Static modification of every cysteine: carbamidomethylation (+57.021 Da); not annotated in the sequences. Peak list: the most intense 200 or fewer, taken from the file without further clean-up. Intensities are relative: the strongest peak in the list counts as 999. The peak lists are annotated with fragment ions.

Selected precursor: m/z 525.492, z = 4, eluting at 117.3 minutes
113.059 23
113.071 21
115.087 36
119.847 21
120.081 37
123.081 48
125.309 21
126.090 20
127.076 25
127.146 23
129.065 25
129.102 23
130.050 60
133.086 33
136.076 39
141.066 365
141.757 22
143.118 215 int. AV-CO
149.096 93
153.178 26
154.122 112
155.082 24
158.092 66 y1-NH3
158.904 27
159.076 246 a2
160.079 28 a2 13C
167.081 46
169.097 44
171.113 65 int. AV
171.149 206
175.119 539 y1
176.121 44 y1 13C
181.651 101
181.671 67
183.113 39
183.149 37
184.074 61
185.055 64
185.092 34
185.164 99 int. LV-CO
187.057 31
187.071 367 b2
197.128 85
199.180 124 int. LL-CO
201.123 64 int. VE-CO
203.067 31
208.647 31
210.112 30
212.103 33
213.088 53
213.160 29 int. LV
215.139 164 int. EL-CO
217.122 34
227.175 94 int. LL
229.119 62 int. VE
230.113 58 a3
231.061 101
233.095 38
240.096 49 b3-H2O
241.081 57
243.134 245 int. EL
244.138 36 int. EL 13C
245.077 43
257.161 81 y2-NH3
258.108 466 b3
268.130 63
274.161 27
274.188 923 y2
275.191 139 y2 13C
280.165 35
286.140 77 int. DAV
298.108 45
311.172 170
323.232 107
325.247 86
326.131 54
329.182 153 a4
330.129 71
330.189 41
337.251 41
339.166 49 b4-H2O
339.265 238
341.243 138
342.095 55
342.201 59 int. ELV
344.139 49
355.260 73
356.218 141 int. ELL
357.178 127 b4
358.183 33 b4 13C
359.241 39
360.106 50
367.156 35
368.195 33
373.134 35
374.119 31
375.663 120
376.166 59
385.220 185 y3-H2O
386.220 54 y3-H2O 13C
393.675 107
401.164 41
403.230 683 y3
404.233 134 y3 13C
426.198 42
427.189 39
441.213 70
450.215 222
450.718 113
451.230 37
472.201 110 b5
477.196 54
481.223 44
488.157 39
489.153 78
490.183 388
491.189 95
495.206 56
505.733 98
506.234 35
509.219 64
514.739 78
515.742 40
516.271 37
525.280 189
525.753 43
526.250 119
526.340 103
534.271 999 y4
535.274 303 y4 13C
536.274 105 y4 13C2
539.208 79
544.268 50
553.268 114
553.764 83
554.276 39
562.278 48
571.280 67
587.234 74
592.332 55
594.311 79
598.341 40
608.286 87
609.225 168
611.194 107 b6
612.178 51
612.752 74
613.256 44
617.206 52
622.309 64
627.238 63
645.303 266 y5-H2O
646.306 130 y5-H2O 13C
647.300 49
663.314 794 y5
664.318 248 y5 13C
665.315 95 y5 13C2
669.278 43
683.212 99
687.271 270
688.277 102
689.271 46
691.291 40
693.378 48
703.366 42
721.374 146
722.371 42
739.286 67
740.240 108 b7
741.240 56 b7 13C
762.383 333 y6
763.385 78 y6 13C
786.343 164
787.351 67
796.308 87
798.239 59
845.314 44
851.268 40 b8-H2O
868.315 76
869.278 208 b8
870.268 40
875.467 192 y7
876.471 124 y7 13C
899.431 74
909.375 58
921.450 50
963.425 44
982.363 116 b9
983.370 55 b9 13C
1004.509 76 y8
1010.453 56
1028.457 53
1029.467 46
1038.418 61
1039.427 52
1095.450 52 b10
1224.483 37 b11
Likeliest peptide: ADAVDDEELLELVEMEVR + an aluminium ion in place of three protons (+23.958 Da) (site open) 90%
Species: Mycobacterium tuberculosis | Neutral mass: 2097.939 Da

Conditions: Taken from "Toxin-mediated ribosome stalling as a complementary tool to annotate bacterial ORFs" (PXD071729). Sample: Mycobacterium tuberculosis H37Rv. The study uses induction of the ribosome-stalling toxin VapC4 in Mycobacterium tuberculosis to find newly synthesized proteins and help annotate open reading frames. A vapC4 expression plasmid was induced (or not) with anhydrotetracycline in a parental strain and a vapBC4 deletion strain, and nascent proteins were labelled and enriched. Protease used: trypsin. Spectra were acquired on Orbitrap Eclipse.